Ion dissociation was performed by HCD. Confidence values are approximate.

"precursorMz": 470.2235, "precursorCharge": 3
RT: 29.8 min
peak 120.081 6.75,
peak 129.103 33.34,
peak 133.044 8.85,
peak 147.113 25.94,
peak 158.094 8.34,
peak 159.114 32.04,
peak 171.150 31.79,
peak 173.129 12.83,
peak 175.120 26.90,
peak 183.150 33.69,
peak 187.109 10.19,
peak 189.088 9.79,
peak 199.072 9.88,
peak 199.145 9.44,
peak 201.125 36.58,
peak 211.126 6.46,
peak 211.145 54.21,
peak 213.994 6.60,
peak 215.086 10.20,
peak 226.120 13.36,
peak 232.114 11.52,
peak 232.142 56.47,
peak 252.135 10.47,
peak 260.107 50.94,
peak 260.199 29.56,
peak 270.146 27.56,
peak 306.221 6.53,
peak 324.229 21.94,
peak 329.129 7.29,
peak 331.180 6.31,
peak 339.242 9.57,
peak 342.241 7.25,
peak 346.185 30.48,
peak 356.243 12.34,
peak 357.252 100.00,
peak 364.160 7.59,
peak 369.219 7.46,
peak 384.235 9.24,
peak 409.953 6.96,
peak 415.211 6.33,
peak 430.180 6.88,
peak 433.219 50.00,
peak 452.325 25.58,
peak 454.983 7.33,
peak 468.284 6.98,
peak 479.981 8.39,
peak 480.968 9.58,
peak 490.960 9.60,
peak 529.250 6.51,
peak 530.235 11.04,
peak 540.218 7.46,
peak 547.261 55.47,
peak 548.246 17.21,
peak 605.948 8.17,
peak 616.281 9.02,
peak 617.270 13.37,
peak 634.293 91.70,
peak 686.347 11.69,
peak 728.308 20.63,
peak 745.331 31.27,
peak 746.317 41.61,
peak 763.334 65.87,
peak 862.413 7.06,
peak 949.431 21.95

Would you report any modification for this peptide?
Yes: carbamidomethylation on C1.

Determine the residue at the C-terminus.
Arginine [R].

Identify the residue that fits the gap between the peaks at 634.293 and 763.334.
The step is 129.041; glutamate (E) has residue mass 129.043 and matches it.

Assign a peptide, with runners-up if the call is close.
C(cam)VVTSVESNSNGR
Chance of being right: 0.99

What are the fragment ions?
133.044 -> a1, 158.094 -> y1-NH3, 159.114 -> internal-SV-CO, 171.150 -> internal-VV-CO, 173.129 -> internal-VT-CO, 175.120 -> y1, 187.109 -> internal-SV, 189.088 -> internal-TS, 199.145 -> internal-VV, 201.125 -> internal-VT, 232.114 -> a2, 232.142 -> y2, 260.107 -> b2, 331.180 -> a3, 346.185 -> y3, 415.211 -> y4-H2O, 433.219 -> y4, 529.250 -> b5-H2O, 530.235 -> y5-NH3, 547.261 -> b5, 616.281 -> y6-H2O, 617.270 -> y6-NH3, 634.293 -> y6, 745.331 -> y7-H2O, 746.317 -> y7-NH3, 763.334 -> y7, 862.413 -> b8, 949.431 -> y9